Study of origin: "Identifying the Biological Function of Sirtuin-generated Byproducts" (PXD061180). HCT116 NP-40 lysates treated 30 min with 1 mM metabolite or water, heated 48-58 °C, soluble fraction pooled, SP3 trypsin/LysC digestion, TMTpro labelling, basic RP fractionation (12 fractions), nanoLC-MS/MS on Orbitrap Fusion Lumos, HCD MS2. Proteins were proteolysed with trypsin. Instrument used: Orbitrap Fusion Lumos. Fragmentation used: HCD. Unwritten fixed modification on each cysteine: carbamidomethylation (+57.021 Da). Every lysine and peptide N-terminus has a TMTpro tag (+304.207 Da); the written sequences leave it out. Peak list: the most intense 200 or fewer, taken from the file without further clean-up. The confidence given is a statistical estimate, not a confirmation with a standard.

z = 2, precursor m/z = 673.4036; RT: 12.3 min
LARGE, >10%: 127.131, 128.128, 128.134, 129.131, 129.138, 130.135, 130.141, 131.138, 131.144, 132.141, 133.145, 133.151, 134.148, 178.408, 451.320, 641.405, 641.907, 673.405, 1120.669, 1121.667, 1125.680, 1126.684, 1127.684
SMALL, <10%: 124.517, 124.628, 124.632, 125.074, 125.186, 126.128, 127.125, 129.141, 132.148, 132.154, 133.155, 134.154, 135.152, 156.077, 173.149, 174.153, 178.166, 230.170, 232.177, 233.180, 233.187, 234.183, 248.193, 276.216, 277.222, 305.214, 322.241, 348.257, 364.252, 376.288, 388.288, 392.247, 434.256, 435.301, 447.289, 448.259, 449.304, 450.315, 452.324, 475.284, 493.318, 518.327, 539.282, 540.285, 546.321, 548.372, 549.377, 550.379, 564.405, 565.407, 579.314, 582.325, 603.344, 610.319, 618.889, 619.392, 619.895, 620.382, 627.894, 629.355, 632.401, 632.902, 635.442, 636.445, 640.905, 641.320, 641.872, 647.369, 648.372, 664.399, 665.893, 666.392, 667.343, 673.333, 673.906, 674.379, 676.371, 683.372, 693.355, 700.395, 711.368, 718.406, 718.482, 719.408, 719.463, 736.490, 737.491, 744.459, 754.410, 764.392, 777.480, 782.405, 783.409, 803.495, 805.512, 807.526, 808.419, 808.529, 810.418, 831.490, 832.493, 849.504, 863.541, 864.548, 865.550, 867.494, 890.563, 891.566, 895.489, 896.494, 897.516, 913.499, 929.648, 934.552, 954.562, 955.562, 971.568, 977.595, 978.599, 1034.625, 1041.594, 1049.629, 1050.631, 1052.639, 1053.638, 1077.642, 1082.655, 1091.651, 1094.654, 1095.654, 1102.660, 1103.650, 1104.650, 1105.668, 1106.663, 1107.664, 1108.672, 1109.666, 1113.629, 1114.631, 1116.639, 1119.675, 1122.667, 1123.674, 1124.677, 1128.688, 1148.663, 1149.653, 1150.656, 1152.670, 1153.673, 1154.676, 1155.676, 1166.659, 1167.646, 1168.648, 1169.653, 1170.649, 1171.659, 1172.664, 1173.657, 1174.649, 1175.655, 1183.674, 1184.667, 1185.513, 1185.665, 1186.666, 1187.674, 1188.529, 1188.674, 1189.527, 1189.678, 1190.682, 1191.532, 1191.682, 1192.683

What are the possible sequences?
{"SM[Oxidation]ATAIK": "99%"}

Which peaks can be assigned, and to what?
641.41 parent-CH4SO++; 673.41 parent++; 641.91 parent-CH4SO++ isotope; 128.13 reporter ion; 451.32 y(1); 131.14 reporter ion; 130.14 reporter ion; 132.14 reporter ion; 133.15 reporter ion; 129.14 reporter ion; 127.13 reporter ion; 134.15 reporter ion; 129.13 reporter ion; 133.15 reporter ion; 128.13 reporter ion; 131.14 reporter ion; 130.14 reporter ion; 132.15 reporter ion; 673.91 parent++ isotope; 126.13 reporter ion; 134.15 reporter ion; 127.13 reporter ion; 135.15 reporter ion; 831.49 b(6)-CH4SO; 635.44 y(3); 564.41 y(2); 718.41 b(5)-CH4SO; 392.25 b(1); 736.49 y(4); 895.49 b(6); 782.41 b(5); 807.53 y(5); 890.56 y(6)-CH4SO; 711.37 b(4); 364.25 a(1); 305.21 tag ion; 647.37 b(4)-CH4SO; 546.32 b(3)-CH4SO; 664.40 parent-H2O++; 610.32 b(3); 475.28 b(2)-CH4SO; 539.28 b(2); 954.56 y(6); 832.49 b(6)-CH4SO isotope; 719.46 y(4)-NH3; 452.32 y(1) isotope; 636.45 y(3) isotope; 582.33 a(3); 764.39 b(5)-H2O; 808.53 y(5) isotope; 896.49 b(6) isotope; 867.49 a(6); 683.37 a(4); 783.41 b(5) isotope; 565.41 y(2) isotope; 719.41 b(5)-CH4SO isotope; 754.41 a(5); 737.49 y(4) isotope; 891.57 y(6)-CH4SO isotope; 648.37 b(4)-CH4SO isotope; 133.16 reporter ion; 693.36 b(4)-H2O; 540.29 b(2) isotope; 955.56 y(6) isotope; 129.14 reporter ion; 132.15 reporter ion; 718.48 y(4)-H2O

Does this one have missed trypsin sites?
No, none.

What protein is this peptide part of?
Prominin-1 (PROM1, O43490), residues 258 to 264.

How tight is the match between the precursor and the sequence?
The error is -0.4 ppm, given a calculated m/z of 673.4039.